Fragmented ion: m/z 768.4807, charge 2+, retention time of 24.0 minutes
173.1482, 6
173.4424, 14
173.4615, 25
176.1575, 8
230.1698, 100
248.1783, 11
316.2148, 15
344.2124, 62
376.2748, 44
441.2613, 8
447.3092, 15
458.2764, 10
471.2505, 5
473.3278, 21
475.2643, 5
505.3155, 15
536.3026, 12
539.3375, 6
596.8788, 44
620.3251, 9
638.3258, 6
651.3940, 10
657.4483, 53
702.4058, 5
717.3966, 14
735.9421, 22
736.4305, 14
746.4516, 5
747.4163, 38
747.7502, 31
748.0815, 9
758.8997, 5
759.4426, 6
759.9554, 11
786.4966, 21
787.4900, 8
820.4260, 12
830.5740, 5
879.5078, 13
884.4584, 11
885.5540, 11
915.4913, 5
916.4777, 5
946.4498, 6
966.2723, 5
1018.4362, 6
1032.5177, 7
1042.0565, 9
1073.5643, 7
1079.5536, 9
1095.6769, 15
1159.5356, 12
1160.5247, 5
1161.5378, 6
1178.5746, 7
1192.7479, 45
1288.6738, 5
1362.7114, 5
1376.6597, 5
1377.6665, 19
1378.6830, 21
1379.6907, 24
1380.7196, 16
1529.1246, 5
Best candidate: (tmt)-NPPLVEPIAK(tmt) [99%]
Modifications: a TMT 6/10/11-plex tag on the N-terminus and a TMT 6/10/11-plex tag on K10
Formula: C66[13C]8H124N14[15N]2O18
Calculated monoisotopic mass: 1534.9489 Da
Precursor error: -1.3 ppm
Explained intensity: 49%
Backbone bonds with an ion: 7 of 9
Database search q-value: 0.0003
Residues whose order the peaks leave open: P3-L4, P7-I8
Fragment matches:
230.1698: whole tag
316.2148: a1
344.2124: b1
376.2748: y1
441.2613: b2
447.3092: y2
536.3026: internal PPLVE
539.3375: y8-H2O++
596.8788: y9++
651.3940: b4
657.4483: y4
759.9554: p-NH3++
786.4966: y5
879.5078: b6
885.5540: y6
1095.6769: y8
1192.7479: y9

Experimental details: Sample organism: Arabidopsis thaliana. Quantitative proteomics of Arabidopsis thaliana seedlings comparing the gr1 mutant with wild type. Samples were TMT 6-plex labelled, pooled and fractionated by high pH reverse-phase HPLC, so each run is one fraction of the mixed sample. Recorded for this sample: material: seedling. Cleaved with trypsin. MS/MS on Q Exactive, fragmentation by HCD.